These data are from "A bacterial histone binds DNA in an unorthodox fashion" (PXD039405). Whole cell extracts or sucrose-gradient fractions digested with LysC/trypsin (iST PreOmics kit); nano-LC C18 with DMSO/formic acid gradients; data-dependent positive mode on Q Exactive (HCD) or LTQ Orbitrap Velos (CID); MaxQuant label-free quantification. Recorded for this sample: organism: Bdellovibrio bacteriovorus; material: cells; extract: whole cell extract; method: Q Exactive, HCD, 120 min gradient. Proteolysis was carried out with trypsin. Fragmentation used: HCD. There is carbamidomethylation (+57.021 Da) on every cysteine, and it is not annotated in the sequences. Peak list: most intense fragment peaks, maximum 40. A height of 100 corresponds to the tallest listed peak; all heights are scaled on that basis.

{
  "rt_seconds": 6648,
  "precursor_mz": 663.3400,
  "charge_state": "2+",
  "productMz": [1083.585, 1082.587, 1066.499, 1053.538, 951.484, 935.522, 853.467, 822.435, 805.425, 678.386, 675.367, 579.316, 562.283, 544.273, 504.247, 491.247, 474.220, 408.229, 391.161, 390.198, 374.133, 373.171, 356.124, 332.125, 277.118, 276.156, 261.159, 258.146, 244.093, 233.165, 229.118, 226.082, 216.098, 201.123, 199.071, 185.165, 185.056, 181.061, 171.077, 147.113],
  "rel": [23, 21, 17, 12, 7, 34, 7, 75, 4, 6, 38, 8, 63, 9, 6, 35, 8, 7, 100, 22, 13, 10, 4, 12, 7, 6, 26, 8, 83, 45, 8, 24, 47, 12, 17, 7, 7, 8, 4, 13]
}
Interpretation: NEFIFIATNEK
Assignment confidence: high, 99%
Mass error: -0.7 ppm
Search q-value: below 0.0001
Protein match: Prepilin-type cleavage/methylation domain-containing protein (B9G79_05670, A0A1Z3N6H4)
Protein positions: 110-120
Organism: Bdellovibrio bacteriovorus
Assigned peaks:
- b_3, 391.16
- b_2, 244.09
- y_7, 822.44
- y_5, 562.28
- a_2, 216.10
- FI-CO internal, 233.17
- y_6, 675.37
- y_4, 491.25
- y_8, 935.52
- FI internal, 261.16
- b_2-H2O, 226.08
- y_9 isotope, 1083.59
- y_3, 390.20
- y_9, 1082.59
- b_3-NH3, 374.13
- y_1, 147.11
- y_3-NH3, 373.17
- y_5-H2O, 544.27
- y_4-NH3, 474.22
- y_2-H2O, 258.15
- EF internal, 277.12
- FIF internal, 408.23
- b_4, 504.25
- y_2, 276.16